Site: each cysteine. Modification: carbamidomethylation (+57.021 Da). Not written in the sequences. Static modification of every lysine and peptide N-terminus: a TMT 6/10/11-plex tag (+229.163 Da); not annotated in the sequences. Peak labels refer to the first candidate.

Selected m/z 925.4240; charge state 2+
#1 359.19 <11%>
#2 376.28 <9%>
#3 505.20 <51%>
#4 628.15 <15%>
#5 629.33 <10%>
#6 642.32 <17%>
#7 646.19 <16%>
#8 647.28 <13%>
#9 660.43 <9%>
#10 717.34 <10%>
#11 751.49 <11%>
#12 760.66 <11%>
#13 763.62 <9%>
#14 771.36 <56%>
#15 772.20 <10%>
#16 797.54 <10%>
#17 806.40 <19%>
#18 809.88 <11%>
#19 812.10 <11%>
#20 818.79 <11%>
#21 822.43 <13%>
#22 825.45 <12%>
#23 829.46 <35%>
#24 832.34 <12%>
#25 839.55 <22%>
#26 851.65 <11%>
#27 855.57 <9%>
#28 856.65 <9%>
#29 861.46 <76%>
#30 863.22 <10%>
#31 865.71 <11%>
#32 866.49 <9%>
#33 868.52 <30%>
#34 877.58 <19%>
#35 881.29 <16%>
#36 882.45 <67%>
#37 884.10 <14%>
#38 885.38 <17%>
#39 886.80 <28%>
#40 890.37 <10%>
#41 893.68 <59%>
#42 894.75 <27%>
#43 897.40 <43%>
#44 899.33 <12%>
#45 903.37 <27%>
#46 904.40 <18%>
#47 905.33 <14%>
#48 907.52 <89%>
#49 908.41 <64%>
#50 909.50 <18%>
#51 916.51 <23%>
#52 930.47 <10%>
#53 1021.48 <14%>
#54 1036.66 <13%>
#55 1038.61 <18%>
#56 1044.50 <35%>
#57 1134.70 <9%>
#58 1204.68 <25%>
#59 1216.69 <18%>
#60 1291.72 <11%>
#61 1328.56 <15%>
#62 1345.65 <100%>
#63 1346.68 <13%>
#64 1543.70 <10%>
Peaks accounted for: 505.20 y4+; 806.40 y7+ +GDE; 1021.48 y9+ +TN; 829.46 b6+; 930.47 b7+ +T; 1044.50 b8+ +N; 1216.69 b10+ +GD; 1345.65 b11+ +E; 1543.70 b13+ +PT; 903.37 y8-NH3+; 1328.56 b11-NH3+; 916.51 precursor-H2O++; 904.40 y8-NH3+ isotope; 1346.68 b11+ isotope
Hits:
1) VGESNLTNGDEPTQC: 99%
Chemical formula: C71[13C]4H121N20[15N]O31S
Calculated mass: 1848.8363 Da
Precursor error: -1.5 ppm
Bonds covered: 6 of 14
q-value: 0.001
Protein: MMS19 nucleotide excision repair protein homolog (MMS19, Q96T76)
Position in protein: 535-549
Measured neutral mass: 1848.833 Da
Specificity: one end was not made by the enzyme
Order not shown by the fragments: V1-L6, G9-D10, P12-T13, Q14-C15

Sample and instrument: The specimen is from Homo sapiens. The sample: fraction: 5. Peptides were produced with trypsin as the protease. Precursors were fragmented using CID; instrument: Orbitrap Fusion Lumos. Fragments were measured at unit resolution, so match them within 0.5 m/z.